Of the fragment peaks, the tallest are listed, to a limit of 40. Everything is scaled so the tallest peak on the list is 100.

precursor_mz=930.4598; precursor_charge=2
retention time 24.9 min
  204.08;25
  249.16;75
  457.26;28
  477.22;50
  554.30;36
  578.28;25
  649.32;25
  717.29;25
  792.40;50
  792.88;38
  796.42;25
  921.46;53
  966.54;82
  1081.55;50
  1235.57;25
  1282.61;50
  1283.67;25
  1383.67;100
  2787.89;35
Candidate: YIAETSNDGLLEHIER (good)
PTMs: none | Elemental formula: C80H126N22O29 | Calculated monoisotopic mass: 1858.9061 Da | Precursor error: -0.6 ppm | Intensity explained: 73% | Cleavages seen: 7 of 15 | Measured neutral mass: 1858.905 Da | Residues whose order the peaks leave open: Y1-I2, A3-E4, S6-N7, G9-L10, L11-E12, H13-R16
Explained peaks:
  204.08;25 "unknown"
  249.16;75 "a(2)"
  457.26;28 "unknown"
  477.22;50 "b(4)"
  554.30;36 "y(4)"
  578.28;25 "b(5)"
  649.32;25 "unknown"
  717.29;25 "unknown"
  792.40;50 "y(14) 2+"
  792.88;38 "unknown"
  796.42;25 "y(6)"
  921.46;53 "parent-H2O 2+"
  966.54;82 "y(8)"
  1081.55;50 "y(9)"
  1235.57;25 "unknown"
  1282.61;50 "y(11)"
  1283.67;25 "unknown"
  1383.67;100 "y(12)"
  2787.89;35 "unknown"

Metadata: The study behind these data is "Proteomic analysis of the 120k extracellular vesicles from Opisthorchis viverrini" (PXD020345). Species of origin: Opisthorchis viverrini. The sample: material: 120k extracellular vesicles from adult worm excretory/secretory products; medium: RPMI 1640 with 1% glucose; extract: intravesicular cargo proteins (sonication release); fraction: gel slice 5. The proteins were cleaved with trypsin. The peptides were measured on TripleTOF 6600.